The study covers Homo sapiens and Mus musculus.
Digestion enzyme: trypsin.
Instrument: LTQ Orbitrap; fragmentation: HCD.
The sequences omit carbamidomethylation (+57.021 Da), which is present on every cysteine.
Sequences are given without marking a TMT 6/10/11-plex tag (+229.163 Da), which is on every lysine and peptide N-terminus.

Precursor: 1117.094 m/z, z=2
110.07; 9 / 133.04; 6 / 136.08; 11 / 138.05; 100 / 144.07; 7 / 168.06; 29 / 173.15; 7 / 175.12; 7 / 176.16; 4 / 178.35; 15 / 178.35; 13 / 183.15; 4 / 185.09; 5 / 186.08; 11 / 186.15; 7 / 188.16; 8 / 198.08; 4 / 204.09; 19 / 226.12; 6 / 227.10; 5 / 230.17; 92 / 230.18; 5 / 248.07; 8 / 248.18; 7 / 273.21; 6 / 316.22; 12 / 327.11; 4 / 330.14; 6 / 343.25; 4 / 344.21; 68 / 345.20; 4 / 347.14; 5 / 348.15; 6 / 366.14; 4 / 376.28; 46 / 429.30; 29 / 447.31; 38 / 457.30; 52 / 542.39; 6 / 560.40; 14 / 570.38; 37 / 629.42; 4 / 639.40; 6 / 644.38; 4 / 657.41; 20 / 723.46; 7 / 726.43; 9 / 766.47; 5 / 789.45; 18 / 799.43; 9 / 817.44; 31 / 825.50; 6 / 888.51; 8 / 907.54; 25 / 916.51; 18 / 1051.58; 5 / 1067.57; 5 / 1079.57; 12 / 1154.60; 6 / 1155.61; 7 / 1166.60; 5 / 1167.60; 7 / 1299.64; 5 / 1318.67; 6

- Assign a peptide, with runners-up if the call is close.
  NLLSCVYSCPSYIAK
P(correct): 99%

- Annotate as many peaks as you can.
  133.04: C(cam) immonium; 136.08: Y immonium; 185.09: int PS; 230.17: whole tag; 248.07: int SC; 316.22: a1; 330.14: int PSY-H2O; 344.21: b1; 347.14: int SCV; 348.15: int PSY; 376.28: y1; 429.30: a2; 447.31: y2; 457.30: b2; 542.39: a3; 560.40: y3; 570.38: b3; 629.42: a4; 639.40: b4-H2O; 657.41: b4; 723.46: y4; 789.45: a5; 799.43: b5-H2O; 817.44: b5; 888.51: a6; 907.54: y6; 916.51: b6; 1051.58: a7; 1067.57: y7; 1079.57: b7; 1154.60: y8; 1155.61: y8 M+1; 1166.60: b8

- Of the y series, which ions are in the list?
  y1, y2, y3, y4, y6, y7 and y8.